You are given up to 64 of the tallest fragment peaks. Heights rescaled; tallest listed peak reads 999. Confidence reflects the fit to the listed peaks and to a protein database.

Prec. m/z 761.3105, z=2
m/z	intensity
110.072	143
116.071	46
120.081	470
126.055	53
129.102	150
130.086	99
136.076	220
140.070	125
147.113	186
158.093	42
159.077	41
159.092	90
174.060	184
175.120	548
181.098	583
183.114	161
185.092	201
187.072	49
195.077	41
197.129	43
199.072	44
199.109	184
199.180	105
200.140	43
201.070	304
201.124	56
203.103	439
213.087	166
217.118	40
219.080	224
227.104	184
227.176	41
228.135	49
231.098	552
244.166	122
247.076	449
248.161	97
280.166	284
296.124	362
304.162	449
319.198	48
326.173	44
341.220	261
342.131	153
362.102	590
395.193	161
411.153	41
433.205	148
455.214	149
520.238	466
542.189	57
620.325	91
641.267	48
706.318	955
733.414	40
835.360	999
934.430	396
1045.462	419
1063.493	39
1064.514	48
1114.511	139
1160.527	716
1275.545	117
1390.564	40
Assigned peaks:
175.120  y1
304.162  y2
433.205  y3
520.238  y4
706.318  y5
835.360  y6
934.430  y7
1160.527  y9
1275.545  y10
247.076  b2
362.102  b3
158.093  y1-17
1045.462  y8-18
219.080  a2
185.092  int(DP-28)
199.109  int(PT[Formyl]-28)
213.087  int(DP)
227.104  int(PT[Formyl])
326.173  int(PT[Formyl]V)
342.131  int(DPT[Formyl])
455.214  int(PT[Formyl]VE)
159.092  imm(W)
First choice: MDDPT[Formyl]VEWSEER (90%)
Modifications: formylation on T5
Theoretical neutral mass: 1520.6089 Da
Precursor error: -1.6 ppm
Explained intensity: 56%
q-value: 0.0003
Observed mass: 1520.606 Da
Stretches of unproven order: M1-D2, P4-T5

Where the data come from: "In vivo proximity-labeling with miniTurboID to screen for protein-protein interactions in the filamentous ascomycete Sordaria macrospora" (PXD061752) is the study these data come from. The sample is from Sordaria macrospora. Sample conditions: material: mycelium, biotin affinity-enriched proteins; medium: Biomalt maize medium. Protease used: trypsin. Instrument used: Q Exactive HF. Note that fragments of known charge are reported as if singly charged.